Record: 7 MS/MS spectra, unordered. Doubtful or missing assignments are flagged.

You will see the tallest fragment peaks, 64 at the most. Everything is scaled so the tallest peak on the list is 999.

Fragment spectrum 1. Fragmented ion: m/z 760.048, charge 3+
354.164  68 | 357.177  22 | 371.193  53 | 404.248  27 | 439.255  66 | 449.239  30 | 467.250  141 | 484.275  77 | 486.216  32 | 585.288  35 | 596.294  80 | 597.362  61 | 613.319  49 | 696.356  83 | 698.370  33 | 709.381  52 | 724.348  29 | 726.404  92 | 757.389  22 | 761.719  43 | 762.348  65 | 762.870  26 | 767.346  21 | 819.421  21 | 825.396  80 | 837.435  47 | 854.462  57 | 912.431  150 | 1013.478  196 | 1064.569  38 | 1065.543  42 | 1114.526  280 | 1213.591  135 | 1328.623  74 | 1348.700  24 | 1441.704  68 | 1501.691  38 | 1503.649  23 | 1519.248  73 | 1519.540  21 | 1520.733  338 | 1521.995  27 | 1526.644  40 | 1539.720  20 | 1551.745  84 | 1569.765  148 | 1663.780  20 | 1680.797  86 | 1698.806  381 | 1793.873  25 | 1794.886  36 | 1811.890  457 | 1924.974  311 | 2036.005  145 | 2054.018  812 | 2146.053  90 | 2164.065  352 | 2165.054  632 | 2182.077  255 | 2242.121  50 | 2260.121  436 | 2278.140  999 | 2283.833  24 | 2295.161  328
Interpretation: IQ(-17.03)EIIEQLDVTTSEYEKEK (confidence 0.70)
Peaks accounted for: 354.164 is b3, 357.177 is int. QLD, 371.193 is int. IEQ, 404.248 is y3, 439.255 is a4, 449.239 is b4-H2O, 467.250 is b4, 484.275 is int. IIEQ, 486.216 is int. EQLD, 696.356 is y5, 709.381 is b6, 819.421 is b7-H2O, 825.396 is y6, 837.435 is b7, 912.431 is y7, 1013.478 is y8, 1065.543 is b9, 1114.526 is y9, 1213.591 is y10, 1328.623 is y11, 1348.700 is b12-H2O, 1441.704 is y12, 1551.745 is y13-H2O, 1569.765 is y13, 1680.797 is y14-H2O, 1698.806 is y14, 1793.873 is y15-H2O, 1794.886 is y15-H2O 13C, 1811.890 is y15, 1924.974 is y16, 2036.005 is y17-H2O, 2054.018 is y17, 2165.054 is y18, 2278.140 is precursor

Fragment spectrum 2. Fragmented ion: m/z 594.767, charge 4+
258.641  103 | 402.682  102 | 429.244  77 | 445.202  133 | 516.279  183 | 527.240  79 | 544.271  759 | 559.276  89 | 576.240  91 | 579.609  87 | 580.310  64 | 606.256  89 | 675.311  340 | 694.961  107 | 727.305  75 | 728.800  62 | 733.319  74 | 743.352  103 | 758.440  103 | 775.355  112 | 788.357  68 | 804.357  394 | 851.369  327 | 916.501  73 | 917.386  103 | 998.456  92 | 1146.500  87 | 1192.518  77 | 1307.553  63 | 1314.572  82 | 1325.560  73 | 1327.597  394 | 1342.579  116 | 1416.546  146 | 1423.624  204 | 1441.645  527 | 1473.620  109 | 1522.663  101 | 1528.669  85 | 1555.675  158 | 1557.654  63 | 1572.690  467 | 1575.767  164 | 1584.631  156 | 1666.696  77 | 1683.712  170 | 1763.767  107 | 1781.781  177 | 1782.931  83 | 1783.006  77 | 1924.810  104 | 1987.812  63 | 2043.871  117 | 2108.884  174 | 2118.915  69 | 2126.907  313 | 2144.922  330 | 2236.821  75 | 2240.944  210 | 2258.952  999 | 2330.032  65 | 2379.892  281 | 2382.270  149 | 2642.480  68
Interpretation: SGKDGVMEMNSIEPAKETTTNV, carrying a potassium ion in place of a proton (+37.956 Da) at an undetermined site (confidence 0.90)
Peaks accounted for: 402.682 is b8++, 445.202 is b5, 527.240 is b6-NH3, 544.271 is b6, 675.311 is b7, 804.357 is b8, 851.369 is y15++, 917.386 is b9-H2O, 1327.597 is y12, 1416.546 is b13, 1423.624 is y13-H2O, 1441.645 is y13, 1555.675 is y14-NH3, 1572.690 is y14, 1584.631 is b15, 1683.712 is y15-H2O, 1924.810 is b18-H2O, 2043.871 is b19, 2126.907 is b20-H2O, 2144.922 is b20, 2240.944 is b21-H2O, 2258.952 is b21

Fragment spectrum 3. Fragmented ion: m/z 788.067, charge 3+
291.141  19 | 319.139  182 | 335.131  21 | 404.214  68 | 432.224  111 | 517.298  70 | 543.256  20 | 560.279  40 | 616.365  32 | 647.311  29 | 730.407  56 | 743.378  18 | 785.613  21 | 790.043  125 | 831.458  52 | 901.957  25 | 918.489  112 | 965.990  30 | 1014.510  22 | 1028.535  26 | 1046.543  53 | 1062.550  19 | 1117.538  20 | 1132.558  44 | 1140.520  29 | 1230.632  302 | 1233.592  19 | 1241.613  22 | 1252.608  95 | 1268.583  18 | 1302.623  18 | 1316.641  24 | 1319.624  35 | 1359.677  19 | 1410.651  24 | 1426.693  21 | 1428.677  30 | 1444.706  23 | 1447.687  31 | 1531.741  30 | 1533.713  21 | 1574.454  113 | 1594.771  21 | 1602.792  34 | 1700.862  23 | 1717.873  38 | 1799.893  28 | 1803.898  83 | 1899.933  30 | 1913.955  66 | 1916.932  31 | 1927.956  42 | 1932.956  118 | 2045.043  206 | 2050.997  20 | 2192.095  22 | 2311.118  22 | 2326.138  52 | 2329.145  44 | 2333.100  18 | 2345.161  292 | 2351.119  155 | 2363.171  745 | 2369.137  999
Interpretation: unidentified

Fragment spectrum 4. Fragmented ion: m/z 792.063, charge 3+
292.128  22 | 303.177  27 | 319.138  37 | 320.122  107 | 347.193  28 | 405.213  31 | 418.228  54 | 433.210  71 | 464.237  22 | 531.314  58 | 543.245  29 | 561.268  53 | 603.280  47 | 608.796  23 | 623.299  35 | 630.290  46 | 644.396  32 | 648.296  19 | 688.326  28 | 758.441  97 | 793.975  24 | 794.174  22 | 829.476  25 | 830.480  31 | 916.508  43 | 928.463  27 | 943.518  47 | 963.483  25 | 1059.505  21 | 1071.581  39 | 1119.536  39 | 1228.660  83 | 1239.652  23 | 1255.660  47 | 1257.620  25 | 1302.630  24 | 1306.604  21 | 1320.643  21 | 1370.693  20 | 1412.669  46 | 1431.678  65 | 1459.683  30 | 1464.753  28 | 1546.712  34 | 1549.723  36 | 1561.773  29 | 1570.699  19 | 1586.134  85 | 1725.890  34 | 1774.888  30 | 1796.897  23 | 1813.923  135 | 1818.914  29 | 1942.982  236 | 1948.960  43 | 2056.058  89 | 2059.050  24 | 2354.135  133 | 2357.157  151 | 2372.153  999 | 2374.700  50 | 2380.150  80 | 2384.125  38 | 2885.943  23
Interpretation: NGFIQSLK(+27.99)DDPSQSANLLAEAK (confidence 0.35)
Peaks accounted for: 319.138 is b3, 347.193 is y3, 418.228 is y4, 531.314 is y5, 630.290 is b6-NH3, 644.396 is y6, 758.441 is y7, 829.476 is y8, 916.508 is y9, 963.483 is y18-NH3++, 1228.660 is y12, 1796.897 is y17-H2O, 1942.982 is y18, 2056.058 is y19

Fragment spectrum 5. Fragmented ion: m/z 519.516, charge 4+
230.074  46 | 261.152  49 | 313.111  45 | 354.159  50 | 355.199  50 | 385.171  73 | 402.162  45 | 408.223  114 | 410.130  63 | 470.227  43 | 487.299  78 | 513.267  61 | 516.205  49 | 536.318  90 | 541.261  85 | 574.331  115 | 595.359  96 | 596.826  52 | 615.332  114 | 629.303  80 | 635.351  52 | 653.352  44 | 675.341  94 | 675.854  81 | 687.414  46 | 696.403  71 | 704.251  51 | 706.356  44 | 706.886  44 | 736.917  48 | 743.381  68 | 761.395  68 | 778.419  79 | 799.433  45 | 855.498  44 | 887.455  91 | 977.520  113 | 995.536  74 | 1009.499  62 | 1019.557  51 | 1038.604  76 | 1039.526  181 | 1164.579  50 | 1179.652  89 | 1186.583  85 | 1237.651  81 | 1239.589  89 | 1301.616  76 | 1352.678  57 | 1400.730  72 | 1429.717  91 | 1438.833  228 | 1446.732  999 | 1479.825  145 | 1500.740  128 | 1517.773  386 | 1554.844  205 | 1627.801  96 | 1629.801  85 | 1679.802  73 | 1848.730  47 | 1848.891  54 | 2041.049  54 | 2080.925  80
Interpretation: LNDSQAPK(+58.01)ADAQQNKFNK (confidence 0.35)
Peaks accounted for: 261.152 is y2, 355.199 is int. APK(+58.01), 402.162 is int. DSQA, 408.223 is y3, 470.227 is int. PK(+58.01)AD, 536.318 is y4, 541.261 is int. PK(+58.01)ADA, 675.341 is y11++, 761.395 is y6-NH3, 778.419 is y6, 977.520 is y8, 1429.717 is y12-NH3, 1446.732 is y12, 1500.740 is y13-NH3, 1517.773 is y13, 1627.801 is y14-H2O

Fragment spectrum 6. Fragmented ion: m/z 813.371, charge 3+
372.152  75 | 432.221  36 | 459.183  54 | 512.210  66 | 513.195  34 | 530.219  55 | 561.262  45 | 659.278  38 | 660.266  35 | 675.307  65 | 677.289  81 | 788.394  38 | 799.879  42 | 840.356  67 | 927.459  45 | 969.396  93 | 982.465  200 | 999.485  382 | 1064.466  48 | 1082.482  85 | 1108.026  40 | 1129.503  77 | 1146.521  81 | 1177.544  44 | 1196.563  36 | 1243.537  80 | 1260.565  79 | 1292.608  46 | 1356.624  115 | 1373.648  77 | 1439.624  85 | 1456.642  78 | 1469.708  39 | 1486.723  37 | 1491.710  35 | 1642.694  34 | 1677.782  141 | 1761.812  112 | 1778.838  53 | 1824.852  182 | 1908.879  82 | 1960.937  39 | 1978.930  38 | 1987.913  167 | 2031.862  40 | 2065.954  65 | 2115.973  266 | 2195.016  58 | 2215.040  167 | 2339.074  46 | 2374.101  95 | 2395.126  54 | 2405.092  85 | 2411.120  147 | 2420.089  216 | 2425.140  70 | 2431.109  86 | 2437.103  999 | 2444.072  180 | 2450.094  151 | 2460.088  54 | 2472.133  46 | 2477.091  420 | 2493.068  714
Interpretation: DQQSAFYEILN(-17.03)M(+15.99)PNLNEEQR (confidence 0.70)
Peaks accounted for: 372.152 is b3, 432.221 is y3, 459.183 is b4, 512.210 is b5-H2O, 513.195 is b5-NH3, 530.219 is b5, 561.262 is y4, 659.278 is b6-H2O, 660.266 is b6-NH3, 675.307 is y5, 677.289 is b6, 788.394 is y6, 799.879 is y13++, 840.356 is b7, 969.396 is b8, 982.465 is y8-NH3, 999.485 is y8, 1064.466 is b9-H2O, 1082.482 is b9, 1129.503 is y9-NH3, 1146.521 is y9, 1177.544 is b10-H2O, 1243.537 is y10, 1356.624 is y11, 1439.624 is b12, 1469.708 is y12, 1761.812 is y14, 1908.879 is y15, 2195.016 is y18

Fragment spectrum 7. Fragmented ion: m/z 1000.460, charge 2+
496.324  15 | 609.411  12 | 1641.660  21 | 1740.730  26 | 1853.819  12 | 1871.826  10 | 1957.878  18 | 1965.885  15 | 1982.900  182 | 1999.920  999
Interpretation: QQTQHAVEGDC(+57.02)DIHVLK and a sodium ion in place of a proton (+21.982 Da), position not fixed by the fragments (confidence 0.40)
Peaks accounted for: 496.324 is y4, 609.411 is y5, 1641.660 is b14, 1740.730 is b15, 1853.819 is b16, 1999.920 is precursor

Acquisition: The origin of the sample is Homo sapiens. The study asks how hypoxia promotes glycolysis beyond HIF-1-driven transcription of glycolytic enzymes. Rate-limiting glycolytic enzymes were immunoprecipitated from Caco-2 intestinal epithelial cells kept in normoxia or hypoxia (1% O2), and their interactomes were analysed by mass spectrometry. Caco-2 lysates (1 mg protein) co-immunoprecipitated with Protein A agarose, on-bead digestion, C18 stagetip desalting; Evosep One, 8 cm C18 column, 33 samples/day gradient; Bruker timsTOF Pro, positive mode, PASEF. The protein sample was treated with trypsin for digestion. Peaks come from MaxQuant's processed lists, in which most multiply charged fragments are given as 1+.